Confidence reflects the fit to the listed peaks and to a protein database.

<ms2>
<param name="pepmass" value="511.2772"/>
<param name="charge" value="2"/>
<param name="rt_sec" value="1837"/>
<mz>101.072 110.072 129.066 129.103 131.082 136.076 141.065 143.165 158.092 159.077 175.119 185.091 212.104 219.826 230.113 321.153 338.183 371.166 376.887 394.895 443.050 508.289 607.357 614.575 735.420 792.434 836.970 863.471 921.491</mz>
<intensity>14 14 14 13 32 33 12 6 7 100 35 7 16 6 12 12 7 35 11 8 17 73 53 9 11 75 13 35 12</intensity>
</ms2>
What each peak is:
y(1)	175.119
y(2)	338.183
y(4)	508.289
y(5)	607.357
y(6)	735.420
y(7)	792.434
y(8)	863.471
b(2)	159.077
b(3)	230.113
y(1)-NH3	158.092
y(2)-NH3	321.153
b(2)-H2O	141.065
b(3)-H2O	212.104
a(2)	131.082
int GA	129.066
immonium Q	101.072
immonium Y	136.076
Suggested sequence: TGAGQVGIYR
Assignment confidence: confident, 99%
Mods: none
Chemical formula: C44H72N14O14
Matched intensity: 78%
Bonds covered: 7 of 9
Measured neutral mass: 1020.540 Da

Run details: Experimental condition: material: cell pellet. Digestion: trypsin. Mass spectrometer used: Q Exactive.